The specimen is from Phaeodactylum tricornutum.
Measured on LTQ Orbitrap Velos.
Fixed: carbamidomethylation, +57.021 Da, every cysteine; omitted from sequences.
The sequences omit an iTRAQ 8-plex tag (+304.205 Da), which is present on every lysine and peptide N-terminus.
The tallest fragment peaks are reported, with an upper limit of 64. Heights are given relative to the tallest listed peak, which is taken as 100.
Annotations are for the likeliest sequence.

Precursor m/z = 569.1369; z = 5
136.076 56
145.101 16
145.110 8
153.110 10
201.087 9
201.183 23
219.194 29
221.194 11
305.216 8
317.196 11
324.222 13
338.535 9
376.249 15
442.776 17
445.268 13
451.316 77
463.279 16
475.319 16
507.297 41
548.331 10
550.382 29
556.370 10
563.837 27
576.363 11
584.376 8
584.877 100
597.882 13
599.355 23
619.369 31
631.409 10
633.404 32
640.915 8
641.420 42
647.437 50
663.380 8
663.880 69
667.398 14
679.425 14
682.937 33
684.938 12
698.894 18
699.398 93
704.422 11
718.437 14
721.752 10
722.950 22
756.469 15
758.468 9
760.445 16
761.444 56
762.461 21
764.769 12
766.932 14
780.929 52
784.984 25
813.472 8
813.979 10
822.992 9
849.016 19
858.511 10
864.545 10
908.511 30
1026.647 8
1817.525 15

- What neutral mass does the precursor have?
  A neutral mass of 2840.648 Da follows from (m/z − 1.00728) × 5.

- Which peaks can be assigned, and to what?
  {"imm(Y)": 136.076, "internal-AE": 201.087, "cleaved tag": 305.216, "b2^2": 442.776, "y1": 451.316, "b3^2": 507.297, "y2": 550.382, "y4^2": 556.370, "b4^2": 563.837, "y5-NH3^2": 576.363, "y5^2": 584.877, "b5^2": 599.355, "internal-GKE": 619.369, "y6^2": 641.420, "b6^2": 663.880, "y3": 679.425, "b7^2": 699.398, "internal-GKEV": 718.437, "b11^3": 721.752, "y7^2": 722.950, "y8^2": 758.468, "b12^3": 764.769, "b8^2": 780.929, "y9-H2O^2": 813.979, "y9^2": 822.992, "y10^2": 858.511}

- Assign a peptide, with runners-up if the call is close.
  1. M(ox)KEIAEAYLGKEVK (confident, 99%)

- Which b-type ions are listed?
  b2, b3, b4, b5, b6, b7, b8, b11 and b12.

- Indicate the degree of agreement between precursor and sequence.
  Using the theoretical m/z of 569.1424, one obtains an error of -9.7 ppm.